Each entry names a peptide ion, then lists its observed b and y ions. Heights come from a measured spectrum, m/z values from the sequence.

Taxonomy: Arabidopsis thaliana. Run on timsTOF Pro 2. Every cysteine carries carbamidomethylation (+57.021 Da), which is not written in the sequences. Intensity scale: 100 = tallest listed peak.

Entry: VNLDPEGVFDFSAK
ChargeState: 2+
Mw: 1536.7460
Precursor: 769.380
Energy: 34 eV
mzs: [214.119,327.203,442.230,452.250,668.325,714.346,824.415,870.436,999.478,1096.531,1211.558,1233.579,1324.642]
intensities: [57,83,87,75,39,73,99,58,69,78,100,28,32]
ion: ["b2","b3","b4","y4","b6","y6","b8","y8","y9","y10","y11","b11","y12"]

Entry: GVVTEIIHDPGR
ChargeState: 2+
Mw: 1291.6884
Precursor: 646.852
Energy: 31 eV
mzs: [256.166,329.193,444.220,486.256,581.279,599.340,694.363,807.447,849.483,936.490,964.510,1037.537,1136.606]
intensities: [69,100,6,38,52,21,47,41,10,42,51,15,28]
ion: ["b3","y3","y4","b5","y5","b6","y6","y7","b8","y8","b9","y9","y10"]

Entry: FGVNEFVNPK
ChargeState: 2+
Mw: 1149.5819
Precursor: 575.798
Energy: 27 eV
mzs: [358.208,457.277,547.251,604.345,694.320,733.388,847.431,907.431,946.499,1003.521]
intensities: [90,73,96,100,40,69,80,36,52,66]
ion: ["y3","y4","b5","y5","b6","y6","y7","b8","y8","y9"]